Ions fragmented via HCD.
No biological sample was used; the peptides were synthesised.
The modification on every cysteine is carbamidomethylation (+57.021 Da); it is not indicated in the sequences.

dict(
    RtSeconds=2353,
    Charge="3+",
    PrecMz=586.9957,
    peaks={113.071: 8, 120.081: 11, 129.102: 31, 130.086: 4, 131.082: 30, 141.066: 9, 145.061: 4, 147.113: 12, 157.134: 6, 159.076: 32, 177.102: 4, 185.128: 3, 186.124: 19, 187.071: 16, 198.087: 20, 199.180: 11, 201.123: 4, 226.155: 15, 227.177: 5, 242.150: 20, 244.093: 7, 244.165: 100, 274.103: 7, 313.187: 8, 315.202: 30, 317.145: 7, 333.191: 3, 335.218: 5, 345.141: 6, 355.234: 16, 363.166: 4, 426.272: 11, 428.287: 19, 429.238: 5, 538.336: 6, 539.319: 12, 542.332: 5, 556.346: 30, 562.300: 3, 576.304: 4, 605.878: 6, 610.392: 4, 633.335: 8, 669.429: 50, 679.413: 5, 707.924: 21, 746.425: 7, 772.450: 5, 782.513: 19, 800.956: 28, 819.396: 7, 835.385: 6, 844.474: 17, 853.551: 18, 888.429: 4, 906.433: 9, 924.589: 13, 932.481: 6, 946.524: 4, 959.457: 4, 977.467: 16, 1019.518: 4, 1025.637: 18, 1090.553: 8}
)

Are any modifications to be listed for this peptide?
No, nothing to report.

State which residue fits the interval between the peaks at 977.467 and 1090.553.
The gap amounts to 113.086; the matching residue is leucine or isoleucine (L/I) at residue mass 113.084.

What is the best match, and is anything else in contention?
ASGEGFGKTAAIIQLAPK
Estimated confidence: 0.99
Lower-ranked matches: none

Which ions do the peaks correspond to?
244.165: y2, 669.429: y6, 159.076: b2, 129.102: y1-H2O, 556.346: y5, 315.202: y3, 131.082: a2, 800.956: y16 2+, 707.924: y14 2+, 198.087: b3-H2O, 242.150: internal-IQ, 782.513: y7, 186.124: internal-GK, 428.287: y4, 1025.637: y10, 853.551: y8, 844.474: y17 2+, 355.234: internal-IIQ, 977.467: b11, 187.071: internal-GE, 226.155: y2-H2O, 924.589: y9, 539.319: y5-NH3, 147.113: y1, 199.180: internal-II-CO, 426.272: internal-AIIQ, 120.081: F immonium, 141.066: b2-H2O, 906.433: b10, 313.187: internal-QLA, 1090.553: b12, 317.145: a4, 244.093: internal-GEG, 274.103: internal-SGE, 605.878: y12 2+, 345.141: b4, 157.134: internal-AI-CO, 335.218: y6 2+, 679.413: y13 2+, 227.177: internal-II, 772.450: y15 2+, 145.061: internal-SG, 130.086: y1-NH3, 888.429: b10-H2O, 959.457: b11-H2O, 333.191: internal-FGK, 185.128: internal-AI

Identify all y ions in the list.
y1, y2, y3, y4, y5, y6, y7, y8, y9, y10, y12, y13, y14, y15, y16 and y17.